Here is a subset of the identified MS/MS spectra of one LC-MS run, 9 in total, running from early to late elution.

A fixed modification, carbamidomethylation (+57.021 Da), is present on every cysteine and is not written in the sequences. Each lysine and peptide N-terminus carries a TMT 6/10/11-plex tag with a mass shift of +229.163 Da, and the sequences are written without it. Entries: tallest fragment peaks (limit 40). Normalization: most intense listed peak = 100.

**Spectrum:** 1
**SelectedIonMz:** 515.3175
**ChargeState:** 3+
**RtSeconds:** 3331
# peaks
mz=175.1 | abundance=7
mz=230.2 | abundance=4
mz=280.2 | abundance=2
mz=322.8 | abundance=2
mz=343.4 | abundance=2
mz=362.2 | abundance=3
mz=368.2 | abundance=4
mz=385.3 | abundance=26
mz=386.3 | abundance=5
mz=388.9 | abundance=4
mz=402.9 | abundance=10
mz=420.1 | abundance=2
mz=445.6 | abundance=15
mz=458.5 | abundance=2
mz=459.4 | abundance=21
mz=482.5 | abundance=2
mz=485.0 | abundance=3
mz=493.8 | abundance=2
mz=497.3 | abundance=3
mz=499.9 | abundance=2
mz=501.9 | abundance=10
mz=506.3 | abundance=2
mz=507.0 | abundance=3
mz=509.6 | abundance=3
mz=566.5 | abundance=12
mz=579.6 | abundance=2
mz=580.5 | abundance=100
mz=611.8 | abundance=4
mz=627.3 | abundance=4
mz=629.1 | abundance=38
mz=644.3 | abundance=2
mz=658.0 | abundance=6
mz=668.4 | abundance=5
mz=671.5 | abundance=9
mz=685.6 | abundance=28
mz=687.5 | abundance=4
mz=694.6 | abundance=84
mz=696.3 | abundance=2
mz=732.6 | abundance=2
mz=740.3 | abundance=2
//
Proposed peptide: KGCLLEPIR, 0.99
PTMs: only the fixed ones; Monoisotopic mass: 1542.9322 Da; Protein's organism: Homo sapiens
Assigned peaks: 175.1 is y1, 385.3 is y3, 402.9 is b3 2+, 459.4 is b4 2+, 580.5 is b6 2+, 629.1 is b7 2+, 685.6 is b8 2+, 368.2 is y3-NH3, 386.3 is y3 isotope

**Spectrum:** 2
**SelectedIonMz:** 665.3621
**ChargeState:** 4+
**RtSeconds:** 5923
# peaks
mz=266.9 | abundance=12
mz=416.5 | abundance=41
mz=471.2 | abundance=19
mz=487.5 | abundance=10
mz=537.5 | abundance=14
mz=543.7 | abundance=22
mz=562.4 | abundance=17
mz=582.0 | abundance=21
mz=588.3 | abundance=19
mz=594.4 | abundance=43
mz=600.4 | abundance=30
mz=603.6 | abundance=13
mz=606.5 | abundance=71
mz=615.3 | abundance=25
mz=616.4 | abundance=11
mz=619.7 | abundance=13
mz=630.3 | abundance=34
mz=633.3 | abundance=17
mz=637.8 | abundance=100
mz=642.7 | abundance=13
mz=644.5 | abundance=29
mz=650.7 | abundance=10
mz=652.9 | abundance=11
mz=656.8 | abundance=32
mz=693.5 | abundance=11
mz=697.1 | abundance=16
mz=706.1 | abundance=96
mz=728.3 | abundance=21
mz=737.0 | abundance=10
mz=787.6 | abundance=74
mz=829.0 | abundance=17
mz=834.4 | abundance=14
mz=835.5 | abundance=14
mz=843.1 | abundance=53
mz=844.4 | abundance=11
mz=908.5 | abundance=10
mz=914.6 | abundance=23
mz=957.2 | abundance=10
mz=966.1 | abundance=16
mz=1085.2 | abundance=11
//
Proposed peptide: QEQIDNQYHSLLELGEKR, 0.99
PTMs: only the fixed ones; Monoisotopic mass: 2657.4179 Da; Protein's organism: Homo sapiens
Assigned peaks: 266.9 is y2 2+, 416.5 is y5 2+, 537.5 is y7 2+, 637.8 is y9 2+, 706.1 is y10 2+, 471.2 is y10 3+, 787.6 is y11 2+, 908.5 is y13 2+, 966.1 is y14 2+, 615.3 is b3, 728.3 is b4, 693.5 is b9 2+, 737.0 is b10 2+, 914.6 is b13 2+, 829.0 is b17 3+, 644.5 is y14 3+ or y3-NH3, 616.4 is b3 isotope

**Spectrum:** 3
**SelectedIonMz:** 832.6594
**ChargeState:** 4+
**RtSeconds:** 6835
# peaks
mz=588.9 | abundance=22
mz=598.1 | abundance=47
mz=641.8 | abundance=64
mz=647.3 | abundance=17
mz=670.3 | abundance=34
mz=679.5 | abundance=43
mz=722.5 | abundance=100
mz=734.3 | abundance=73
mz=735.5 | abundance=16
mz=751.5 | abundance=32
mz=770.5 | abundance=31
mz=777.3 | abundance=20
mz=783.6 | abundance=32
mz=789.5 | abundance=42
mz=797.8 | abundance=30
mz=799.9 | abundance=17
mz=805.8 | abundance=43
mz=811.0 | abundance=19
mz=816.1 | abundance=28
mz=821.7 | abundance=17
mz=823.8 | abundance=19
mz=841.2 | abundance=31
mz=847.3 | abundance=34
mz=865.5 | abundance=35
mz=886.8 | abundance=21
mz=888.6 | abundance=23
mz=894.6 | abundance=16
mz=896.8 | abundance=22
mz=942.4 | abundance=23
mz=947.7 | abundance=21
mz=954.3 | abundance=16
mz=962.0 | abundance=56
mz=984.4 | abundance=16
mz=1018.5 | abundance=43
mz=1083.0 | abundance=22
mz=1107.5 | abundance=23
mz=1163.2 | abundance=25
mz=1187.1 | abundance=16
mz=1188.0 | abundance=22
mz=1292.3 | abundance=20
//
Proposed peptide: LQAVEALCSSQHTHMIESNDISEETIR, 0.99
PTMs: only the fixed ones; Monoisotopic mass: 3326.6074 Da; Protein's organism: Homo sapiens
Assigned peaks: 647.3 is y5, 734.3 is y6, 847.3 is y7, 1163.2 is y10, 1292.3 is y11, 1107.5 is y19 2+, 1188.0 is y20 2+, 770.5 is b5, 841.2 is b6, 954.3 is b7, 777.3 is b12 2+, 598.1 is b14 3+, 962.0 is b15 2+, 641.8 is b15 3+, 1018.5 is b16 2+, 679.5 is b16 3+, 1083.0 is b17 2+, 722.5 is b17 3+, 751.5 is b18 3+, 789.5 is b19 3+, 865.5 is b21 3+, 894.6 is b22 3+, 735.5 is y6 isotope

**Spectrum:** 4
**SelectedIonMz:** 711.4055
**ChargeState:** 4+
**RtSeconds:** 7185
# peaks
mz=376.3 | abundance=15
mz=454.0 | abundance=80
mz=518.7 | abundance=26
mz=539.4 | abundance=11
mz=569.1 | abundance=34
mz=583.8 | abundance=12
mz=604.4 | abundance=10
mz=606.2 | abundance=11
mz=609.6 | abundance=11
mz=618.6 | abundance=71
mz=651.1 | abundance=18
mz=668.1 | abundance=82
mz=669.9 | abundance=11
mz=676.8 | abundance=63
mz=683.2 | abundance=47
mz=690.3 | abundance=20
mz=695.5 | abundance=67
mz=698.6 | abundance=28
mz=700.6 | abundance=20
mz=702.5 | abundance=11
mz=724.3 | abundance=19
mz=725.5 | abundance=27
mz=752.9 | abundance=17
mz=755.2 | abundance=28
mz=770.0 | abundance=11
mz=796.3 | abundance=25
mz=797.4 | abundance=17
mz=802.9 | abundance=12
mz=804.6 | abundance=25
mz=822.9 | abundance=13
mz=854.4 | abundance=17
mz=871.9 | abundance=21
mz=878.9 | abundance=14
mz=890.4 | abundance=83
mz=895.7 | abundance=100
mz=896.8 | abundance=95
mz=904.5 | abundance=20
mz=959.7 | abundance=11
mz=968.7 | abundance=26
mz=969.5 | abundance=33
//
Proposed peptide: FKGDETVVIGQGKPYVFDR, 0.99
PTMs: only the fixed ones; Monoisotopic mass: 2841.5997 Da; Protein's organism: Homo sapiens
Assigned peaks: 796.3 is y6, 669.9 is y9 2+, 698.6 is y10 2+, 755.2 is y11 2+, 804.6 is y12 2+, 854.4 is y13 2+, 904.5 is y14 2+, 969.5 is y15 2+, 454.0 is b4 2+, 569.1 is b6 2+, 618.6 is b7 2+, 668.1 is b8 2+, 724.3 is b9 2+, 752.9 is b10 2+, 683.2 is b13 3+, 770.0 is b15 3+, 890.4 is b18 3+, 797.4 is y6 isotope

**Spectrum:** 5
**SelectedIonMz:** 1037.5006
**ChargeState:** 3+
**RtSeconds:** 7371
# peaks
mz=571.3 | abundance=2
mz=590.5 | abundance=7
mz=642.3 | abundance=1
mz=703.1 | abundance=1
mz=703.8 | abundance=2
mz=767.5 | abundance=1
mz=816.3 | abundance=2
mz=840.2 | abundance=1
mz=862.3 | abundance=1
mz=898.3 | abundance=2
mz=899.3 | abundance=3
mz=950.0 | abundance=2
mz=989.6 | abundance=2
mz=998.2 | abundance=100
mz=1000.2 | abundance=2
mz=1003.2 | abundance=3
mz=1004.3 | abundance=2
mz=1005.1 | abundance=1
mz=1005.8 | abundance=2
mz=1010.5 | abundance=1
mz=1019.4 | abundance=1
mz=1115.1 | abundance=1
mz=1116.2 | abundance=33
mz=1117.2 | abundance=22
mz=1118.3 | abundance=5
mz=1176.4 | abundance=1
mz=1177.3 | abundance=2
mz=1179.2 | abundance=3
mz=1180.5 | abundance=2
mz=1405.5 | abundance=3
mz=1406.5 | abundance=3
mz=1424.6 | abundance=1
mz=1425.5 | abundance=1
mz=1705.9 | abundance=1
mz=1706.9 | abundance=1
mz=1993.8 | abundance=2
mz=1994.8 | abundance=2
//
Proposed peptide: GGM(+15.99)DYAYIPPPGLQPEPGYGYAPNQGR, 0.90
PTMs: oxidation on M3; Monoisotopic mass: 3109.4807 Da; Protein's organism: Homo sapiens
Assigned peaks: 571.3 is y5, 1179.2 is y11, 590.5 is y11 2+, 1405.5 is y13, 703.8 is y13 2+, 998.2 is y19 2+, 840.2 is b6, 1003.2 is b7, 1116.2 is b8, 1005.8 is b17-H2O 2+, 1004.3 is b7 isotope, 1117.2 is b8 isotope, 1406.5 is y13 isotope

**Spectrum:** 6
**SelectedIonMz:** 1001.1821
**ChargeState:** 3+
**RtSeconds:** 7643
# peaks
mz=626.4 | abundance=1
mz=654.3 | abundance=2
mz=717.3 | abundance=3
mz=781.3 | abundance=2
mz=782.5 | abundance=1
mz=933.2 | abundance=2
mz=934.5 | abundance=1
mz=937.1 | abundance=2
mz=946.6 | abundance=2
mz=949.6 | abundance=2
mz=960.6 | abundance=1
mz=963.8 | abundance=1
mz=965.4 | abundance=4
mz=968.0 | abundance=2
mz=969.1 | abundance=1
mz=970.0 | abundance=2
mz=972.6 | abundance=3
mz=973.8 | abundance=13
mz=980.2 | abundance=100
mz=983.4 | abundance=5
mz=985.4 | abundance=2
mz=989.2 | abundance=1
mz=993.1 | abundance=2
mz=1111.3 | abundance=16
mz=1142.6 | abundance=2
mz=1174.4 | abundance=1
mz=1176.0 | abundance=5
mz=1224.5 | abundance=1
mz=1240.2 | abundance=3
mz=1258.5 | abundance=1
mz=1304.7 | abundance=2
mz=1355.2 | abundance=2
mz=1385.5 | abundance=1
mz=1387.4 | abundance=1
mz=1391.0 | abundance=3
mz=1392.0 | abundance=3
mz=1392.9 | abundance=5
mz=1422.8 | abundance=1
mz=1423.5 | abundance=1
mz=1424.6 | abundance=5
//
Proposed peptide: TCYPLESRPSLSLGTITDEEM(+15.99)K, 0.90
PTMs: oxidation on M21; Monoisotopic mass: 3000.5190 Da; Protein's organism: Homo sapiens
Assigned peaks: 781.3 is y4, 654.3 is b3, 946.6 is b15 2+, 1111.3 is b18 2+, 1176.0 is b19 2+, 1240.2 is b20 2+, 782.5 is y4 isotope

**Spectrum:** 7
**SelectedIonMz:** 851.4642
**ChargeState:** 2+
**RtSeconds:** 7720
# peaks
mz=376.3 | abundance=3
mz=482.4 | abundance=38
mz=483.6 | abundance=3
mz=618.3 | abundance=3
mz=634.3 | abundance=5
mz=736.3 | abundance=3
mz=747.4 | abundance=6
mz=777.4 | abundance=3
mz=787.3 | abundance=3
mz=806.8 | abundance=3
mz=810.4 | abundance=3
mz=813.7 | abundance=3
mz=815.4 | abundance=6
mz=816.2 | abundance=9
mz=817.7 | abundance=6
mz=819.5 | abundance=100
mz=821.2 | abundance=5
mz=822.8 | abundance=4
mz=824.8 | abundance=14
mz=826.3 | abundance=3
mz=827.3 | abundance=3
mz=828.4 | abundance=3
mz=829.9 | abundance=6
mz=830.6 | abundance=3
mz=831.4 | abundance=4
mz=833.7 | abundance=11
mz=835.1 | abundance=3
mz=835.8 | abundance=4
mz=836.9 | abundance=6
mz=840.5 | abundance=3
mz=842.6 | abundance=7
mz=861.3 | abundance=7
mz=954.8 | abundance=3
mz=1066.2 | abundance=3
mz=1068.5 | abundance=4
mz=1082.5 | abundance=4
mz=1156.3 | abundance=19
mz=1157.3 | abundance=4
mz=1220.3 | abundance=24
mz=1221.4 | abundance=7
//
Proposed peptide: SGFLINPM(+15.99)DPIPR, 0.90
PTMs: oxidation on M8; Monoisotopic mass: 1700.9123 Da; Protein's organism: Homo sapiens
Assigned peaks: 482.4 is y4, 1068.5 is y9, 634.3 is b4, 747.4 is b5, 861.3 is b6, 1220.3 is b9, 1221.4 is b9 isotope

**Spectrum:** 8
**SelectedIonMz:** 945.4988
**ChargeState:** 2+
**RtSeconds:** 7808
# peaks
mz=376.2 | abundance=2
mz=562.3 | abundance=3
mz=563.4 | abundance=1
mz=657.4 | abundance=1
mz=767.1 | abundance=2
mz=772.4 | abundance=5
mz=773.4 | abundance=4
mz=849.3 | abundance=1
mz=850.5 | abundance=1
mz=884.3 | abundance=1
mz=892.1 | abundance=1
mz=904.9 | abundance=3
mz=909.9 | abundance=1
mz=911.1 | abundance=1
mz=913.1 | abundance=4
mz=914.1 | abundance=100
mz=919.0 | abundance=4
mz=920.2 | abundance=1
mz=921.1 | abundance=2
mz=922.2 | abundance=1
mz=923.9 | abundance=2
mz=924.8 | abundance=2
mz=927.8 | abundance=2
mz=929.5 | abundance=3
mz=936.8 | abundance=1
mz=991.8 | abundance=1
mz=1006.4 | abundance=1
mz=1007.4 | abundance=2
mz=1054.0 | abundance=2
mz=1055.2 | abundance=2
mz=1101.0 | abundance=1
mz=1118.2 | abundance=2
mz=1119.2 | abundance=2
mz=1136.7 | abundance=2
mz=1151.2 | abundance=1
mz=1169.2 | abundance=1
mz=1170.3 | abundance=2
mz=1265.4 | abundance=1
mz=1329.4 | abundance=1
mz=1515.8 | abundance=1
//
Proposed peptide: GM(+15.99)SAEYSFPIWK, 0.90
PTMs: oxidation on M2; Monoisotopic mass: 1888.9799 Da; Protein's organism: Homo sapiens
Assigned peaks: 562.3 is y2, 772.4 is y4, 563.4 is y2 isotope

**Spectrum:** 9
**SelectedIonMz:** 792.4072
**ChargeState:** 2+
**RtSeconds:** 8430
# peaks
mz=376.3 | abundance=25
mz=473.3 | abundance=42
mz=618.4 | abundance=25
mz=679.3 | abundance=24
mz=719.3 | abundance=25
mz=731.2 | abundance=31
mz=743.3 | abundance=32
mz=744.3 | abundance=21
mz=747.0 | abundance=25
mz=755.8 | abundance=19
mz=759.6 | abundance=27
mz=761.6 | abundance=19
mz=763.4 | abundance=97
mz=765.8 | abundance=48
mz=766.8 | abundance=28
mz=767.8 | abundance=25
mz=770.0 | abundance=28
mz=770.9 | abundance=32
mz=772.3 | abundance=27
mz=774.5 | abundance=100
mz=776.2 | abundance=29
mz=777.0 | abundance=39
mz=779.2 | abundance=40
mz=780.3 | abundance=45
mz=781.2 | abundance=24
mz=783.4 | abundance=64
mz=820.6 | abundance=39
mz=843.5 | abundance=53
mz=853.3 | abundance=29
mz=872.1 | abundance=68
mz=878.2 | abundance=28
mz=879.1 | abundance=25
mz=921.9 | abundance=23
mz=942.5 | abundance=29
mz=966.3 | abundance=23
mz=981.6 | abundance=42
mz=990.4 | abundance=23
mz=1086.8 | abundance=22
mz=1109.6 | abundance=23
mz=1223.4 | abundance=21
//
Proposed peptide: MWAIACFATQR, 0.90
PTMs: only the fixed ones; Monoisotopic mass: 1582.7951 Da; Protein's organism: Homo sapiens
Assigned peaks: 853.3 is y7, 966.3 is y8, 1223.4 is y10, 618.4 is b3, 731.2 is b4, 1109.6 is b7, 783.4 is precursor-H2O 2+

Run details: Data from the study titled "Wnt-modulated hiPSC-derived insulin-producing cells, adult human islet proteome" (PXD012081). This one is from Homo sapiens. Conditions of this sample: run type: fraction series; material: hiPSC-derived pancreatic endocrine cells and adult pancreatic islets (mixed in TMT pool); extract: basic pH reversed-phase peptide fraction. enzyme=trypsin. The mass spectrometer used was Orbitrap Fusion, with CID as the fragmentation method. Fragment tolerance: 0.5 m/z.